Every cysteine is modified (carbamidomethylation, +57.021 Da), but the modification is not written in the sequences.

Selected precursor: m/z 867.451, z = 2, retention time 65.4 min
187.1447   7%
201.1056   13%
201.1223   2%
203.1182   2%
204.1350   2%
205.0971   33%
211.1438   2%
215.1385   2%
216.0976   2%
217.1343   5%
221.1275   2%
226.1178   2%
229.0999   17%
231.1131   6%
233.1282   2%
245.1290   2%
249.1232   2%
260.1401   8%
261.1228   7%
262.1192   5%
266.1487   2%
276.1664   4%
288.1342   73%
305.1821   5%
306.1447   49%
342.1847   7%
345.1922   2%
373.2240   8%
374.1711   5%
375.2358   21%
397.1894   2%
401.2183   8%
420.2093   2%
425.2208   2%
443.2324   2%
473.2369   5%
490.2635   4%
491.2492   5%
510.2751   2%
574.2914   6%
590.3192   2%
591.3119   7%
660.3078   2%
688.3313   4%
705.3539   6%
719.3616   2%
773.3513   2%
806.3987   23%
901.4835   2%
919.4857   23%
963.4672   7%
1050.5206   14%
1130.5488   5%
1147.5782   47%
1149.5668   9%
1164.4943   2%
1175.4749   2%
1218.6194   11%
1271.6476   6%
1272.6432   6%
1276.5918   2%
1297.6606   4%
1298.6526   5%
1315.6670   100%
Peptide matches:
1. GFTLPAPMLTNTDVTR 99%
PTMs: none; Intensity explained: 83%; Backbone bonds with an ion: 13 of 15; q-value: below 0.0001; Order not shown by the fragments: G1-F2, T15-R16
Assignments: 187.14 internal-TL-CO, 201.11 internal-PM-CO, 201.12 internal-VT, 205.10 b2, 211.14 internal-LP, 215.14 internal-TL, 216.10 internal-TN, 221.13 internal-FT-CO, 229.10 internal-PM, 231.11 internal-FT-H2O, 249.12 internal-FT, 266.15 internal-PAP, 276.17 y2, 288.13 b3-H2O, 306.14 b3, 342.18 internal-PML, 375.24 y3, 397.19 internal-PAPM, 401.22 b4-H2O, 443.23 internal-PMLT, 473.24 y4-NH3, 490.26 y4, 510.28 internal-PAPML, 574.29 y10++, 591.31 y5, 688.33 y6-NH3, 705.35 y6, 806.40 y7, 901.48 y8-H2O, 919.49 y8, 1050.52 y9, 1130.55 y10-NH3, 1147.58 y10, 1218.62 y11, 1297.66 y12-H2O, 1298.65 y12-NH3, 1315.67 y12

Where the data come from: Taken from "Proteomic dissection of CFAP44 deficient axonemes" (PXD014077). Organism(s): Leishmania mexicana MHOM/GT/2001/U1103. Conditions of this sample: strain: MHOM/GT/2001/U1103 Cas9 T7; material: flagellar skeletons (axonemes) of promastigotes; genotype: parental (Cas9 T7); extract: detergent- and salt-insoluble flagellar skeleton fraction. The enzyme used for digestion was trypsin. Acquisition details: instrument Q Exactive, fragmentation HCD.